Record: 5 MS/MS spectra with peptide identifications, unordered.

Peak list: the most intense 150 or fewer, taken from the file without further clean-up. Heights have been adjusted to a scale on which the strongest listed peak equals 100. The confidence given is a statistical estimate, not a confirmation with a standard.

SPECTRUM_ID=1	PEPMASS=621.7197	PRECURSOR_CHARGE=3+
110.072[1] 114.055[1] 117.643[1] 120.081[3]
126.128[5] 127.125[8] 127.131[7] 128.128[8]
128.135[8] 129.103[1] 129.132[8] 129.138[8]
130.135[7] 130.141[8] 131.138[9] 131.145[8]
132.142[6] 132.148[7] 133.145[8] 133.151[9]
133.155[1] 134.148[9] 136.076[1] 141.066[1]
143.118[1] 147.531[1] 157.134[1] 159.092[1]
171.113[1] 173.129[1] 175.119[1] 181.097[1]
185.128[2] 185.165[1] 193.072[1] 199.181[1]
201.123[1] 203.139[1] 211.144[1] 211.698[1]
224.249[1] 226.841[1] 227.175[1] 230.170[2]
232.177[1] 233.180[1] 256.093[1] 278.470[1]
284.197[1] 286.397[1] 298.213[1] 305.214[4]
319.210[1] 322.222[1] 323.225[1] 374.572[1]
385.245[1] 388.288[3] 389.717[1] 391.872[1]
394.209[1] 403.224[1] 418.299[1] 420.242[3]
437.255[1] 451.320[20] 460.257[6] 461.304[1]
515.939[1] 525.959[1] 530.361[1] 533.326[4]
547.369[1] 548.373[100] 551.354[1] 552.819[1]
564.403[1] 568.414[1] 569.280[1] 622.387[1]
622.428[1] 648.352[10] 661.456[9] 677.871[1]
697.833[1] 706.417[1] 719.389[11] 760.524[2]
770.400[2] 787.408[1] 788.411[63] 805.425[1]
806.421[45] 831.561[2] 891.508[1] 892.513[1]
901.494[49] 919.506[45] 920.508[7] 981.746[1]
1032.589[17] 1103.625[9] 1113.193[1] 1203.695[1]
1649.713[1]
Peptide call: [TMTpro]-DIDASLLAVLPK[TMTpro]
Assignment confidence: very high, 99%
Species: Python bivittatus
Annotation:
ion	m/z
reporter ion	126.128
reporter ion	127.125
reporter ion	127.131
reporter ion	128.128
reporter ion	128.135
reporter ion	129.132
reporter ion	129.138
reporter ion	130.135
reporter ion	130.141
reporter ion	131.138
reporter ion	131.145
reporter ion	132.142
reporter ion	132.148
reporter ion	133.145
reporter ion	133.151
reporter ion	133.155
reporter ion	134.148
internal-AV-CO	143.118
internal-LA-CO	157.134
internal-AV	171.113
internal-SL-CO	173.129
internal-LA	185.128
internal-LL-CO	199.181
internal-SL	201.123
internal-LP	211.144
internal-LL	227.175
internal-LAV	284.197
internal-LLA	298.213
tag ion	305.214
internal-ASLL	385.245
b1	420.242
y1	451.320
y2-H2O	530.361
b2	533.326
y2	548.373
b3	648.352
y3	661.456
b4	719.389
y4	760.524
b5-H2O	788.411
b5	806.421
y5	831.561
a6	891.508
a6 13C	892.513
b6-H2O	901.494
b6	919.506
b6 13C	920.508
b7	1032.589
b8	1103.625

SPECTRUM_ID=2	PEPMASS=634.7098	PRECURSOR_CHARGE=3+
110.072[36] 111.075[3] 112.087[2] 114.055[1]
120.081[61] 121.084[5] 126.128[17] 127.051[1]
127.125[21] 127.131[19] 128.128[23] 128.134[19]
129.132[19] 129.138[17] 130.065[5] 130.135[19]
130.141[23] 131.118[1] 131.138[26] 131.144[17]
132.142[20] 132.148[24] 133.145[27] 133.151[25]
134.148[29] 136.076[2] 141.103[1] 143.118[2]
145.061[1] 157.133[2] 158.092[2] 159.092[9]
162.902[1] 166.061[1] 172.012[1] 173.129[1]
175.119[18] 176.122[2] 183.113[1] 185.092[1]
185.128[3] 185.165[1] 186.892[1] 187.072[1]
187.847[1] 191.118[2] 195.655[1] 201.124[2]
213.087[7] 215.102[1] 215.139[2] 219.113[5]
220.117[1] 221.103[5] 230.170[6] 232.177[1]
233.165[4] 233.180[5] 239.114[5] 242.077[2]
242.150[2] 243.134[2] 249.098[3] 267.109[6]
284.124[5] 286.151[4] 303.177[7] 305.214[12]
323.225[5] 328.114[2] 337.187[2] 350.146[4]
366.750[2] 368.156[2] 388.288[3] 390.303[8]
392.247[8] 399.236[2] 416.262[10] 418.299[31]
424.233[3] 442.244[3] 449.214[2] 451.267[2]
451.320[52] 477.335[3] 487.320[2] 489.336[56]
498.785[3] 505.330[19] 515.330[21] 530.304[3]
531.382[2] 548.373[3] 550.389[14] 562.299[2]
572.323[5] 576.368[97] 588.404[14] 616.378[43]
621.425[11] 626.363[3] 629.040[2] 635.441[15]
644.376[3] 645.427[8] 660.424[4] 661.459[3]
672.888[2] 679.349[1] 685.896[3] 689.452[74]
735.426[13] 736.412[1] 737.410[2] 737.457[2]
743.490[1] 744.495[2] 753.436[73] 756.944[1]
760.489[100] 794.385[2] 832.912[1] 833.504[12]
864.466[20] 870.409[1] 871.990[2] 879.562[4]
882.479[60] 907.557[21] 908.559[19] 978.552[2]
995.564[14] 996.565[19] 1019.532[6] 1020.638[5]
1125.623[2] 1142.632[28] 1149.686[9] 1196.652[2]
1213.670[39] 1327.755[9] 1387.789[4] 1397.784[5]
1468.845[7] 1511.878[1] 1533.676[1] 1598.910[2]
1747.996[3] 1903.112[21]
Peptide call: [TMTpro]-SLAIAFIEHTVLQR
Assignment confidence: very high, 99%
Species: Python bivittatus
Annotation:
ion	m/z
Imm-H	110.072
Imm-H 13C	111.075
Imm-R-NH3	112.087
Imm-F	120.081
Imm-F 13C	121.084
reporter ion	126.128
reporter ion	127.125
reporter ion	127.131
reporter ion	128.128
reporter ion	128.134
reporter ion	129.132
reporter ion	129.138
reporter ion	130.135
reporter ion	130.141
reporter ion	131.138
reporter ion	131.144
reporter ion	132.142
reporter ion	132.148
reporter ion	133.145
reporter ion	133.151
reporter ion	134.148
internal-LA-CO	157.133
y1-NH3	158.092
internal-TV-CO	173.129
y1	175.119
y1 13C	176.122
internal-TV-H2O	183.113
internal-LA	185.128
internal-AF-CO	191.118
internal-TV	201.124
internal-IE-CO	215.139
internal-AF	219.113
internal-AF 13C	220.117
internal-HT-H2O	221.103
internal-HT	239.114
internal-LQ	242.150
internal-IE	243.134
internal-EH-H2O	249.098
internal-EH	267.109
y2-NH3	286.151
y2	303.177
tag ion	305.214
internal-EHT-H2O	350.146
internal-EHT	368.156
b1	392.247
y3-NH3	399.236
y3	416.262
internal-HTVL	451.267
a2	477.335
b2-H2O	487.320
b2	505.330
y4	515.330
a3	548.373
b3	576.368
y5	616.378
prec-NH3+++	629.040
a4	661.459
b4	689.452
y6-H2O	735.426
y6-NH3	736.412
y6	753.436
b5	760.489
y7-H2O	864.466
a6	879.562
y7	882.479
b6	907.557
b6 13C	908.559
y8	995.564
b7	1020.638
y9	1142.632
b8	1149.686
y10-NH3	1196.652
y10	1213.670
b10	1387.789
y12	1397.784
b11-H2O	1468.845

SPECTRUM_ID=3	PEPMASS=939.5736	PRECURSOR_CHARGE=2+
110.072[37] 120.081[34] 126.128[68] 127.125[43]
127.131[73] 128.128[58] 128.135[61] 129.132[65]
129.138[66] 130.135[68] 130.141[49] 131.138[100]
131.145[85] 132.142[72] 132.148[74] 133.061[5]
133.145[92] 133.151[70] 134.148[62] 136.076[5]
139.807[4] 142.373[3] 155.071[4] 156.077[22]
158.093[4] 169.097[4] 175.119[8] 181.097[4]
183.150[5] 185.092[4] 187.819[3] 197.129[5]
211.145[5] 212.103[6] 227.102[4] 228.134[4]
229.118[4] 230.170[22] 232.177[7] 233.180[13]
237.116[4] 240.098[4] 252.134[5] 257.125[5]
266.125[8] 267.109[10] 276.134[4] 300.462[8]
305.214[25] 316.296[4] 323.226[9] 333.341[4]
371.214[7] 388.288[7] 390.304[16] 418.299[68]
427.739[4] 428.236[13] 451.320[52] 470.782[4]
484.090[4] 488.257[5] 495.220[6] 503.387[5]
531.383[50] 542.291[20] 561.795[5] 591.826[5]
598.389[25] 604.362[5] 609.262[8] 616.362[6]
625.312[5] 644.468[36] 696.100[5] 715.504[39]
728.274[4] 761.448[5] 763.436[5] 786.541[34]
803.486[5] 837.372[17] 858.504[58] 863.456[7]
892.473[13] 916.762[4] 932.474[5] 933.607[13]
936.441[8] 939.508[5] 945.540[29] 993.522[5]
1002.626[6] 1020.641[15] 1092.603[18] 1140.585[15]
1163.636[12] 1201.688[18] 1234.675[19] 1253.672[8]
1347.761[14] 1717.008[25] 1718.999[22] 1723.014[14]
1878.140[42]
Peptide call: [TMTpro]-LILAAFSPYFK[TMTpro]
Assignment confidence: very high, 99%
Species: Python bivittatus
Annotation:
ion	m/z
Imm-F	120.081
reporter ion	126.128
reporter ion	127.125
reporter ion	127.131
reporter ion	128.128
reporter ion	128.135
reporter ion	129.132
reporter ion	129.138
reporter ion	130.135
reporter ion	130.141
reporter ion	131.138
reporter ion	131.145
reporter ion	132.142
reporter ion	132.148
reporter ion	133.145
reporter ion	133.151
reporter ion	134.148
Imm-Y	136.076
internal-SP	185.092
tag ion	305.214
a1	390.304
b1	418.299
y1	451.320
internal-FSPY	495.220
a2	503.387
b2	531.383
y2	598.389
b3	644.468
b4	715.504
y3	761.448
b5	786.541
y4	858.504
b6	933.607
y5	945.540
b7-H2O	1002.626
b7	1020.641
y6	1092.603
y7	1163.636
y8	1234.675
y9	1347.761
prec	1878.140

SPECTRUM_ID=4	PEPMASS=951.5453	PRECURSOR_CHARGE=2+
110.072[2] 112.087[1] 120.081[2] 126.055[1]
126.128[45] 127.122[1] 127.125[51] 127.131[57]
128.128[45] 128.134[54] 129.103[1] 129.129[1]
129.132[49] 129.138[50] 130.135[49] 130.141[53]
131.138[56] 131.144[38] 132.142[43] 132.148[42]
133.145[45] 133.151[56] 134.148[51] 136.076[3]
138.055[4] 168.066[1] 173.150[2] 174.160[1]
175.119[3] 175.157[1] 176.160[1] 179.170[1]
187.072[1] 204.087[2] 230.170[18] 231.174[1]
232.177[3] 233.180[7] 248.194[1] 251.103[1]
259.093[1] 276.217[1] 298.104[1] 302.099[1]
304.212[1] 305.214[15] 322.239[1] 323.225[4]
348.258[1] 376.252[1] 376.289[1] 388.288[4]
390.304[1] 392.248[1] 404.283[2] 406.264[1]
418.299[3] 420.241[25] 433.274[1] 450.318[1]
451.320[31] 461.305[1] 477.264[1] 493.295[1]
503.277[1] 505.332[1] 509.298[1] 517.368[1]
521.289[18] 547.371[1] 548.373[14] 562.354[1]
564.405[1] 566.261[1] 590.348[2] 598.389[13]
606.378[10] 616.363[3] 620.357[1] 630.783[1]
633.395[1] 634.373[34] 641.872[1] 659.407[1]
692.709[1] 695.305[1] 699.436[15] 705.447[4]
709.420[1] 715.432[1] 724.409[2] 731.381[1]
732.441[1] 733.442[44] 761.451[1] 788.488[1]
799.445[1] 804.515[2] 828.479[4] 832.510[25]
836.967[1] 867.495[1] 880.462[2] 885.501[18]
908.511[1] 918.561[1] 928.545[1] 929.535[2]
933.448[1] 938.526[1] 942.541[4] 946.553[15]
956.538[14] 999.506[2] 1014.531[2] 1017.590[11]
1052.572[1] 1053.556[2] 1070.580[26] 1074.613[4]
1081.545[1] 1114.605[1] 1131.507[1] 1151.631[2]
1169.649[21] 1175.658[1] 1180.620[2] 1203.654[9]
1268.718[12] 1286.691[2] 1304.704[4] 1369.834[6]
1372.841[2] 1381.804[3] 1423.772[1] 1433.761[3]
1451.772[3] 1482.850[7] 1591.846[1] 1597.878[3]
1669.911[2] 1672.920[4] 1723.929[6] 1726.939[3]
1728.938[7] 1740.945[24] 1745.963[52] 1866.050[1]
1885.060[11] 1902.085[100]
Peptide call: [TMTpro]-DTIVVNAGETFK[TMTpro]
Assignment confidence: very high, 99%
Species: Python bivittatus
Annotation:
ion	m/z
Imm-F	120.081
reporter ion	126.128
reporter ion	127.122
reporter ion	127.125
reporter ion	127.131
reporter ion	128.128
reporter ion	128.134
reporter ion	129.129
reporter ion	129.132
reporter ion	129.138
reporter ion	130.135
reporter ion	130.141
reporter ion	131.138
reporter ion	131.144
reporter ion	132.142
reporter ion	132.148
reporter ion	133.145
reporter ion	133.151
reporter ion	134.148
internal-GE	187.072
tag ion	305.214
a1	392.248
b1	420.241
y1	451.320
a2	493.295
b2-H2O	503.277
b2	521.289
y2	598.389
a3	606.378
b3-H2O	616.363
b3	634.373
y3	699.436
a4	705.447
b4-H2O	715.432
b4	733.442
a5	804.515
y4	828.479
b5	832.510
y5-H2O	867.495
y5	885.501
a6	918.561
b6-H2O	928.545
b6-NH3	929.535
y6-H2O	938.526
prec-H2O++	942.541
b6	946.553
y6	956.538
b7	1017.590
y7-H2O	1052.572
y7-NH3	1053.556
y7	1070.580
b8	1074.613
y8-H2O	1151.631
y8	1169.649
a9	1175.658
b9	1203.654
y9	1268.718
b10-H2O	1286.691
b10	1304.704
y10	1381.804
a11	1423.772
b11-H2O	1433.761
b11	1451.772
y11	1482.850
prec	1902.085

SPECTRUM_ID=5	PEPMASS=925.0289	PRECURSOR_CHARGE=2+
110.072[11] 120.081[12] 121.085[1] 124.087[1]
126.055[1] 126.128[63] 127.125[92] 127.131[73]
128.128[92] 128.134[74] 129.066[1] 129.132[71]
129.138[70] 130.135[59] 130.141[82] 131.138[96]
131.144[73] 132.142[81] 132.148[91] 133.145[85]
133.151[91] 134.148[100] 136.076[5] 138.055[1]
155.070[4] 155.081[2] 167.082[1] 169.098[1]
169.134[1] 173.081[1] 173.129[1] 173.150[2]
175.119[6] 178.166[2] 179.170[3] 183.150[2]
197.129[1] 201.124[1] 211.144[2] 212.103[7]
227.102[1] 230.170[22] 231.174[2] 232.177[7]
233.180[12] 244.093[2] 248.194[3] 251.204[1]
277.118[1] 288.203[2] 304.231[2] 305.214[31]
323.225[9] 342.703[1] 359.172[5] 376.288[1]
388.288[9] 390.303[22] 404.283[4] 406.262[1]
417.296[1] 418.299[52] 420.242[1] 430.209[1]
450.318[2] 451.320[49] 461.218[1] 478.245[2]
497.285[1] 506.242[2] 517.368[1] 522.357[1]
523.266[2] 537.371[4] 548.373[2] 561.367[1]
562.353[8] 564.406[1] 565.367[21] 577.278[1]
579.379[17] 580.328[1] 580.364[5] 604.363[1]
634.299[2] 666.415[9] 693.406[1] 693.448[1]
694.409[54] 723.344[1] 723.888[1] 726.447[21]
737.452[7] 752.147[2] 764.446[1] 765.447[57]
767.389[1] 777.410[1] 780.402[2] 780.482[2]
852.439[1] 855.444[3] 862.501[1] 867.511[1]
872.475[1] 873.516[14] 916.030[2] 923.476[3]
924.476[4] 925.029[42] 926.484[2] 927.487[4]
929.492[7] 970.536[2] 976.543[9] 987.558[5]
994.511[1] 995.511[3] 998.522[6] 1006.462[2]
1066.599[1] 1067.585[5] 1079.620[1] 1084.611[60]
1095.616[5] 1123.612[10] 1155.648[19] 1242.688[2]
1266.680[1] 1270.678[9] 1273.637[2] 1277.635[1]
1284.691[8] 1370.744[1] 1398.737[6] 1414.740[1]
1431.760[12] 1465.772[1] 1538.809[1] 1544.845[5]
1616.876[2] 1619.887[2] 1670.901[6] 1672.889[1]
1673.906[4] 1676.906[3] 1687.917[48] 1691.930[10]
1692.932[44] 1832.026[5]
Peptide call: [TMTpro]-LFEAPNFFQK[TMTpro]
Assignment confidence: very high, 99%
Species: Python bivittatus
Annotation:
ion	m/z
Imm-F	120.081
Imm-F 13C	121.085
reporter ion	126.128
reporter ion	127.125
reporter ion	127.131
reporter ion	128.128
reporter ion	128.134
reporter ion	129.132
reporter ion	129.138
reporter ion	130.135
reporter ion	130.141
reporter ion	131.138
reporter ion	131.144
reporter ion	132.142
reporter ion	132.148
reporter ion	133.145
reporter ion	133.151
reporter ion	134.148
internal-AP	169.098
internal-PN	212.103
internal-FE	277.118
tag ion	305.214
internal-PNF	359.172
a1	390.303
b1	418.299
internal-APNF	430.209
y1	451.320
internal-PNFF	506.242
a2	537.371
y2-H2O	561.367
y2-NH3	562.353
b2	565.367
y2	579.379
internal-PNFFQ	634.299
a3	666.415
b3	694.409
y3	726.447
a4	737.452
b4	765.447
b5	862.501
y4	873.516
prec-H2O++	916.030
prec++	925.029
y5-NH3	970.536
b6	976.543
y5	987.558
y6-NH3	1067.585
y6	1084.611
a7	1095.616
b7	1123.612
y7	1155.648
a8	1242.688
y8-H2O	1266.680
b8	1270.678
y8	1284.691
a9	1370.744
b9	1398.737
y9-NH3	1414.740
y9	1431.760

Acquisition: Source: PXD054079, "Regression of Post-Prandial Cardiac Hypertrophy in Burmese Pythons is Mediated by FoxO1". Species sampled: Python bivittatus. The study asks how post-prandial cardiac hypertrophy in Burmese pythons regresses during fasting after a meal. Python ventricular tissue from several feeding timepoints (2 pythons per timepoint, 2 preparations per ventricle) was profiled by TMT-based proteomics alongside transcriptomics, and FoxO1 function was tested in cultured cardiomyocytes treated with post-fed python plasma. The protease here was trypsin. Instrument for these spectra: Q Exactive HF-X. Fragment peaks have been charge-reduced to 1+ wherever their charge could be determined.